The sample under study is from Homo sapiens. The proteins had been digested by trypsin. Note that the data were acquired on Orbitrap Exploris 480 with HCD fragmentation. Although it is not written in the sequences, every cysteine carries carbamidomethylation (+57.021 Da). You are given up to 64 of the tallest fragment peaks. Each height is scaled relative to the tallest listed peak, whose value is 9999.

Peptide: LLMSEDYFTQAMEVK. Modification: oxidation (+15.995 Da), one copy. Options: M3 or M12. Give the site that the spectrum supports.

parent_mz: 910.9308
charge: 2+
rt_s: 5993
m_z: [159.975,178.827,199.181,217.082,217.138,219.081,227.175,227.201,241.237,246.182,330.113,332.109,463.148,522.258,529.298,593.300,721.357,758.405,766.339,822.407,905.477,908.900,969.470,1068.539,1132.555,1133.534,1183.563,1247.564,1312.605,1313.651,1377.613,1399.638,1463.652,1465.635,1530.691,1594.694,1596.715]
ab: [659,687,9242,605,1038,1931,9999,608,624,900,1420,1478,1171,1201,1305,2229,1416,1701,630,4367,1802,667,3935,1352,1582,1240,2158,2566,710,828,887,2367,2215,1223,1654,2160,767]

The residue carrying it is M12: LLMSEDYFTQAM[Oxidation]EVK. The signal assigned to y7 at 822.407, y8 at 969.470 and y10 at 1247.564 is compatible with M12 and not with M3.

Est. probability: 0.99
Peak labels: a2 (199.181), int. SE (217.082), int. MS (219.081), b2 (227.175), y2 (246.182), int. SED (332.109), y4 (522.258), y5-64 (529.298), y5 (593.300), y6 (721.357), y7-64 (758.405), y7 (822.407), y8-64 (905.477), y8 (969.470), y9-64 (1068.539), y9 (1132.555), y10-64 (1183.563), y10 (1247.564), y11-64 (1312.605), y12-64 (1399.638), y12 (1463.652), y13-64 (1530.691), y13 (1594.694)